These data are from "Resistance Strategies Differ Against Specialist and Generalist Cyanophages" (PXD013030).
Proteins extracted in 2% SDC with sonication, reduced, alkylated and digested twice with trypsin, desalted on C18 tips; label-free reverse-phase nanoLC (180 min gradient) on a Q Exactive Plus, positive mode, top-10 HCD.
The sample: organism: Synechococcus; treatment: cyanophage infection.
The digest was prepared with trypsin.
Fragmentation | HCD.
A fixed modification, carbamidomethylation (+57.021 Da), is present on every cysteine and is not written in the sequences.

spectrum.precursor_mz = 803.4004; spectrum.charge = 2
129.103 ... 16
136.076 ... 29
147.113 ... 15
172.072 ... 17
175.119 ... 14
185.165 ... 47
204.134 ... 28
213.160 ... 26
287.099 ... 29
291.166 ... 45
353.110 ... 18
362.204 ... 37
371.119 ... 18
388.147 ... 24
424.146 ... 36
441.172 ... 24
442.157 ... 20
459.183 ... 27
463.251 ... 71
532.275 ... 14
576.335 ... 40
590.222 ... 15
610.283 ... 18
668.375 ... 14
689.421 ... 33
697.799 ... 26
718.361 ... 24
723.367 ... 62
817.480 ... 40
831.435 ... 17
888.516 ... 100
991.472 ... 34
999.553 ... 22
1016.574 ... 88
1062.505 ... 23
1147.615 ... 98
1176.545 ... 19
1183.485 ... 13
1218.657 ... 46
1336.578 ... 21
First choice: GNDTAMQAQLLTASGK 99%
Formula: C65H112N20O25S
Monoisotopic mass: 1604.7828 Da
Mass error: +2.1 ppm
Backbone bonds with an ion: 14 of 15
Neutral mass: 1604.786 Da
Peak annotations:
- y9, 888.52
- y11, 1147.62
- y10, 1016.57
- y5, 463.25
- y12, 1218.66
- y3, 291.17
- y6, 576.34
- y8, 817.48
- y4, 362.20
- y7, 689.42
- b3, 287.10
- y2, 204.13
- b5, 459.18
- b4, 388.15
- b5-H2O, 441.17
- y10-NH3, 999.55
- b5-NH3, 442.16
- b4-NH3, 371.12
- b2, 172.07
- y1-H2O, 129.10
- y1, 147.11
- b6, 590.22
Likely interfering peptide: DGVCNACLWQEQK (2+, m/z 804.35): y4 532.28, y6 831.44, y7 991.47, y8 1062.51, y9 1176.55, y10 1336.58